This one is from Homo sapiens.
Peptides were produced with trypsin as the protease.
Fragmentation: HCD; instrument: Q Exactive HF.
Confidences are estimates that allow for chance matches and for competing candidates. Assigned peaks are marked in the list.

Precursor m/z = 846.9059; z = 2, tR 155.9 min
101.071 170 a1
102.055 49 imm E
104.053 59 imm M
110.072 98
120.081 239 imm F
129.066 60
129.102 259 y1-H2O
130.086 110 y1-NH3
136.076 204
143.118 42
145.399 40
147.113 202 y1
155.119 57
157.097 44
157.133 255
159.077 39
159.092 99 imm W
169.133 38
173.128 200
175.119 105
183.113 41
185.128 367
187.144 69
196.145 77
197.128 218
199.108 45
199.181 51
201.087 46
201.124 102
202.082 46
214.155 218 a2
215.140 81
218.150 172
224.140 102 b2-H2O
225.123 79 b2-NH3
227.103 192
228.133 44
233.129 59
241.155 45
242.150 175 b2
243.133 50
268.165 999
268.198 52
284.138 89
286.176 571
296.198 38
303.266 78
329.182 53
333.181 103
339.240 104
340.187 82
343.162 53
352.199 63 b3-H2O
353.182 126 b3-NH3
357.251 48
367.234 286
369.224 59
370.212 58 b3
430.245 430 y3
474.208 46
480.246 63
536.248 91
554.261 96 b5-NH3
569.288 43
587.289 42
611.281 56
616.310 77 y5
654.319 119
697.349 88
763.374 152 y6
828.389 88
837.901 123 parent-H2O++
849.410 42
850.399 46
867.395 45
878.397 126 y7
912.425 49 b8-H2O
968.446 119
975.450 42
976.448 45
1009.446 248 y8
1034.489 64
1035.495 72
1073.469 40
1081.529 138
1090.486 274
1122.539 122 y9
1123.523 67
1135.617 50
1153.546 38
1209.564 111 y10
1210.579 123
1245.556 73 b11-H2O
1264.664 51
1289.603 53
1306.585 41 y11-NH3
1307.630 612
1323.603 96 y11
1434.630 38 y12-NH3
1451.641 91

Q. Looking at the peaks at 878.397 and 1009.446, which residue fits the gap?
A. Peak-to-peak difference 131.049; matches methionine (M), residue mass 131.040.

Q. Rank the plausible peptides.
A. QLQNSLMDFGEPWK (prob. 99%)
Likely co-fragmented peptide: ALTVPELTQQMFDAK (2+), giving b2 at 185.13; y2 at 218.15; b3 at 286.18; y4 at 480.25; y5 at 611.28; y8 at 968.45; y9 at 1081.53; y10 at 1210.58; y11 at 1307.63